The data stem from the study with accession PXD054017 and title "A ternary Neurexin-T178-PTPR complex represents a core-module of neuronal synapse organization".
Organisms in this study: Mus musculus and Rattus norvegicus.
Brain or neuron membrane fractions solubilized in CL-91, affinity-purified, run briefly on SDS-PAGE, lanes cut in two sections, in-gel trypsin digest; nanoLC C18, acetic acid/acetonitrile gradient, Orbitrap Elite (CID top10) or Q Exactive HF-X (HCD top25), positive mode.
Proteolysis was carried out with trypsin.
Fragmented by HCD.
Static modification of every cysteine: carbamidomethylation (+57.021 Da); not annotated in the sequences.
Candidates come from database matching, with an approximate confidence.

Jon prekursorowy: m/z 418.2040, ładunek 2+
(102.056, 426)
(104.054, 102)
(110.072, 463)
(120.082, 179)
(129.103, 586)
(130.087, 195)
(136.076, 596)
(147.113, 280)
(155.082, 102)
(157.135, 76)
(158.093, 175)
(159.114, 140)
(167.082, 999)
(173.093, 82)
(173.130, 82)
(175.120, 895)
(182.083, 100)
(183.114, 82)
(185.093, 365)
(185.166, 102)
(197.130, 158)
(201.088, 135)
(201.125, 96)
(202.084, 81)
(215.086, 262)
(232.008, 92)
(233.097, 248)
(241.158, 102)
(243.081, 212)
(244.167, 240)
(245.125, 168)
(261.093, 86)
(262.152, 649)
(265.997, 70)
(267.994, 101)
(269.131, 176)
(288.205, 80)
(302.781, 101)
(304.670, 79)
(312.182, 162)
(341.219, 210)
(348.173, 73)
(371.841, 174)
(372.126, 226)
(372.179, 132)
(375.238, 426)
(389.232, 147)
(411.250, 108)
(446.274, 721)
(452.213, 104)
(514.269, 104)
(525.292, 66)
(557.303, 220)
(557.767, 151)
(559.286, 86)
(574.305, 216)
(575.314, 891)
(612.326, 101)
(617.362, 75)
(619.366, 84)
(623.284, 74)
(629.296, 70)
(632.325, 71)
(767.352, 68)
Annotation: 175.120 y1, 262.152 y2, 375.238 y3, 446.274 y4, 575.314 y5, 261.093 b2, 158.093 y1-NH3, 245.125 y2-NH3, 557.303 y5-H2O, 243.081 b2-H2O, 372.126 b3-H2O, 102.056 a1, 233.097 a2, 104.054 imm(M)
What it could be:
- EMEALSR (confident)
Mods: none
Precursor error: +3.5 ppm
Matched intensity: 39%
Backbone bonds with an ion: 5 of 6
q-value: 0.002
Organism: Rattus norvegicus